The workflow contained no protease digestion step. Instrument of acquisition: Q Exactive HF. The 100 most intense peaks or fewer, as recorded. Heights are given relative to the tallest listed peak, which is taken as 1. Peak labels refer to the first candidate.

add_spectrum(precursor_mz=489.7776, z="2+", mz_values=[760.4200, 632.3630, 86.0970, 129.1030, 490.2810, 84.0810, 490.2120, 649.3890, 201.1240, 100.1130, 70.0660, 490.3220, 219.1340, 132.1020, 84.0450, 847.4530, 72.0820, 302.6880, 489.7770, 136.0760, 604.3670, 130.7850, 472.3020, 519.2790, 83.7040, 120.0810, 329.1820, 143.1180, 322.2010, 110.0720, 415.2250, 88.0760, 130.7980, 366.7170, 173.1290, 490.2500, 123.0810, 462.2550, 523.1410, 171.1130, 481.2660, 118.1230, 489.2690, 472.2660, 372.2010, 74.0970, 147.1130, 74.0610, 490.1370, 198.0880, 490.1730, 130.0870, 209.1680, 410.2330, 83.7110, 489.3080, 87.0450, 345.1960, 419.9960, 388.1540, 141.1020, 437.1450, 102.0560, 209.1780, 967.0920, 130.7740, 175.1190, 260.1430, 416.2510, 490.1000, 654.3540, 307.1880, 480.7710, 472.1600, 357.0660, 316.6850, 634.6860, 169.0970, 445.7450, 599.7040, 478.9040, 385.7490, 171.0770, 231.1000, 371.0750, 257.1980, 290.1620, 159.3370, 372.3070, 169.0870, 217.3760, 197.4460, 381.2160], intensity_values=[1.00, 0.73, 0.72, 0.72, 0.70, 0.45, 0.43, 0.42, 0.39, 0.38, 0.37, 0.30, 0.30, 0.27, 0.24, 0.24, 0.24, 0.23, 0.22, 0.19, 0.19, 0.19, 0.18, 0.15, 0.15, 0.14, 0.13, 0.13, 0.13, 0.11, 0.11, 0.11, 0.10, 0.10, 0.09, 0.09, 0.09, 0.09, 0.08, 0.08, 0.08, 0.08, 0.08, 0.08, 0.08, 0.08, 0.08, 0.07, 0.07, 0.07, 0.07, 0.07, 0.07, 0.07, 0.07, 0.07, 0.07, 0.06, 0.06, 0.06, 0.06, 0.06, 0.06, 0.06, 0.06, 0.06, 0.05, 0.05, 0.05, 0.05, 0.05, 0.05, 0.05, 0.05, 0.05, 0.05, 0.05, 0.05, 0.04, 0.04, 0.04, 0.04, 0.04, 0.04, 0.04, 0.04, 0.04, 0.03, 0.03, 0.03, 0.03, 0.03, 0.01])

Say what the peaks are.
- 132.1020: y1 +L
- 219.1340: y2 +S
- 654.3540: y6
- 169.0970: b2 +AP
- 462.2550: b4 +RH
- 519.2790: b5 +G
- 260.1430: b5²⁺
- 632.3630: b6 +L
- 316.6850: b6²⁺
- 760.4200: b7 +Q
- 847.4530: b8 +S
- 201.1240: y2-H2O
- 329.1820: y3-H2O
- 445.7450: y8-NH3²⁺
- 307.1880: b3-H2O
- 372.2010: b7-NH3²⁺
- 415.2250: b8-H2O²⁺
- 141.1020: a2
- 604.3670: a6
- 480.7710: prec-H2O²⁺
- 481.2660: prec-NH3²⁺
- 489.7770: prec²⁺
- 143.1180: internal GL-CO
- 171.1130: internal GL
- 70.0660: Imm-P
- 84.0450: Imm-Q-NH3
- 86.0970: Imm-L/I
- 110.0720: Imm-H

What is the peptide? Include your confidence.
APRHGLQSL
How sure: high

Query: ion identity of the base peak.
The peak at m/z 760.4200 comes from b7, that is, the first 7 residues (APRHGLQ), charge 1+.